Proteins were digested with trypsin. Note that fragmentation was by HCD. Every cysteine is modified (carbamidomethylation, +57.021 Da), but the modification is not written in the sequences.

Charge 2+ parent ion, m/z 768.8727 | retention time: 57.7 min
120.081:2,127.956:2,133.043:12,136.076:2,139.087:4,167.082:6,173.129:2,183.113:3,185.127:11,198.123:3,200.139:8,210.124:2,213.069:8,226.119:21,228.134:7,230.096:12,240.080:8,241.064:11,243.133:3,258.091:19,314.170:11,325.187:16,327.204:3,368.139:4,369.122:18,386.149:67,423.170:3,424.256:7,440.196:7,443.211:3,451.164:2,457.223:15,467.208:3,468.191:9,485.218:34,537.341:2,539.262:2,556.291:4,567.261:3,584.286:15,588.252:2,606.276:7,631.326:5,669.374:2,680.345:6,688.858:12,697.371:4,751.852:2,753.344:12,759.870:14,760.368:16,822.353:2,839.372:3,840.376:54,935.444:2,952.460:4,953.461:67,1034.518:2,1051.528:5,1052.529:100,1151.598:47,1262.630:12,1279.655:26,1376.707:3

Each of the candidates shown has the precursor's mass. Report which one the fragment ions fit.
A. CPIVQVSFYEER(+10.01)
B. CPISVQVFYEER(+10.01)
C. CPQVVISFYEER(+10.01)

C. How many b and y ions does each candidate match? 11 for A, 9 for B and 17 for C.

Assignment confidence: 0.99
Annotation:
- Imm-F, 120.081
- a1, 133.043
- Imm-Y, 136.076
- y1, 185.127
- internal PQ-CO, 198.123
- internal QV-CO, 200.139
- internal PQ, 226.119
- internal QV, 228.134
- a2, 230.096
- b2-H2O, 240.080
- b2, 258.091
- y2, 314.170
- internal PQV, 325.187
- internal QVV, 327.204
- b3-H2O, 368.139
- b3-NH3, 369.122
- b3, 386.149
- internal PQVV, 424.256
- y3, 443.211
- a4, 457.223
- b4-H2O, 467.208
- b4-NH3, 468.191
- b4, 485.218
- internal PQVVI, 537.341
- a5, 556.291
- b5-NH3, 567.261
- b5, 584.286
- y4, 606.276
- y10-H2O++, 631.326
- a6, 669.374
- b6-NH3, 680.345
- y11++, 688.858
- b6, 697.371
- y5, 753.344
- precursor-H2O++, 759.870
- precursor-H2O++ iso1, 760.368
- y6, 840.376
- y7-H2O, 935.444
- y7, 953.461
- y8-H2O, 1034.518
- y8, 1052.529
- y9, 1151.598
- y10-NH3, 1262.630
- y10, 1279.655
- y11, 1376.707